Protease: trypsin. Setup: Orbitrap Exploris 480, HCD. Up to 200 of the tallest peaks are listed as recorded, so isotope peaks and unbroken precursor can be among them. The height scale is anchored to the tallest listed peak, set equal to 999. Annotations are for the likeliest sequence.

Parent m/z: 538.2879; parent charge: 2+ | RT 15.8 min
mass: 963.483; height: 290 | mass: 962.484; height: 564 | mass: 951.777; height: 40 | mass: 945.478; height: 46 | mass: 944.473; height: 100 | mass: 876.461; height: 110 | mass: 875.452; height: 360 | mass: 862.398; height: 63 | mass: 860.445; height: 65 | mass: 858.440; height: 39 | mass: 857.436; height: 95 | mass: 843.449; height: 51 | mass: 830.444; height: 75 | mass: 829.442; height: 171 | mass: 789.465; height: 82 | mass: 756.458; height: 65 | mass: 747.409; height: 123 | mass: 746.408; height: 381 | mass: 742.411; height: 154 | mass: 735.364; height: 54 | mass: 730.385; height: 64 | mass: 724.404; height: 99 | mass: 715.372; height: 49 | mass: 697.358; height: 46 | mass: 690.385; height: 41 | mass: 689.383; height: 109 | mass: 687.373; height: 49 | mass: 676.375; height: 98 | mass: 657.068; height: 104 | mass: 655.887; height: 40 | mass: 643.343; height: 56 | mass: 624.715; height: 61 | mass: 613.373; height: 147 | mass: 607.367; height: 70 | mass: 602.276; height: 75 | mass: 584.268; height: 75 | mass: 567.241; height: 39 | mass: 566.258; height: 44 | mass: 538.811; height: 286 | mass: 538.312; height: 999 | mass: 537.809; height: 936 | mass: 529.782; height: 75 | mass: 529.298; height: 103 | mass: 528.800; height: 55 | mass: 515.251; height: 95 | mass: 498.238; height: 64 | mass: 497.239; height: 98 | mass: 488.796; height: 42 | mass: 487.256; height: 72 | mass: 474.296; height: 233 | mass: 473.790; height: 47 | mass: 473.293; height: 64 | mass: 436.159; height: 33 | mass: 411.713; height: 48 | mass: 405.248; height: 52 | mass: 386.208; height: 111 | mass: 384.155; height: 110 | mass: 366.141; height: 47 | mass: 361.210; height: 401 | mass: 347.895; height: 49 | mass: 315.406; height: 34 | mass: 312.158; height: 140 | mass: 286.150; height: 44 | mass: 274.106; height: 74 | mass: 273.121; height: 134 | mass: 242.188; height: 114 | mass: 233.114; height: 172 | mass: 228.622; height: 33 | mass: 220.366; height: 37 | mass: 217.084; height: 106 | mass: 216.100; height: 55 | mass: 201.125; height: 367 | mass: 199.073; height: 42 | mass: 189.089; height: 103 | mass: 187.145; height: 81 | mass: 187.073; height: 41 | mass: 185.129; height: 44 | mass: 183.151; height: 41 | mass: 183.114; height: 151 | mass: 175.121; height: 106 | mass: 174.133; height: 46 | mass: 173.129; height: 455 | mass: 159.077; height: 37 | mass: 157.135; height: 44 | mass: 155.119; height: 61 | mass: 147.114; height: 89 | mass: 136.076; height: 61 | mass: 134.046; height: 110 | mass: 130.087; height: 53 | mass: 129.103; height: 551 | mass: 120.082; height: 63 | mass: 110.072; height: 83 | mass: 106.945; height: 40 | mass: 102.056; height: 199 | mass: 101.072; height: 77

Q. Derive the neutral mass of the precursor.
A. Computed: 1074.561 Da. Method: (m/z − 1.00728) × 2.

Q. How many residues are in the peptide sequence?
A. Its length is 10 residues.

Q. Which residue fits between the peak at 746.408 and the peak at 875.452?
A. The match is glutamate (E): gap 129.044, residue mass 129.043.

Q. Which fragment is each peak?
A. 134.046: y1 +D | 233.114: y2 +V | 361.210: y3 +K | 474.296: y4 +L | 689.383: y6 +SQ | 746.408: y7 +G | 875.452: y8 +E | 962.484: y9 +S | 201.125: b2 +LS | 602.276: b6 | 715.372: b7 +L | 857.436: y8-H2O | 944.473: y9-H2O | 183.114: b2-H2O | 312.158: b3-H2O | 584.268: b6-H2O | 697.358: b7-H2O | 173.129: a2 | 687.373: a7 | 529.782: precursor-NH3++ | 159.077: EG-CO internal | 187.073: EG internal | 189.089: SE-CO internal | 199.073: SE-H2O internal | 216.100: SQ internal | 217.084: SE internal | 242.188: LK internal | 273.121: GSQ internal | 274.106: SEG internal | 386.208: GSQL internal | 101.072: Imm-Q | 102.056: Imm-E | 174.133: a2 isotope | 690.385: y6 isotope | 747.409: y7 isotope | 858.440: y8-H2O isotope | 876.461: y8 isotope | 945.478: y9-H2O isotope | 963.483: y9 isotope

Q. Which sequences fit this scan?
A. LSEGSQLKVD
Probability correct: 0.99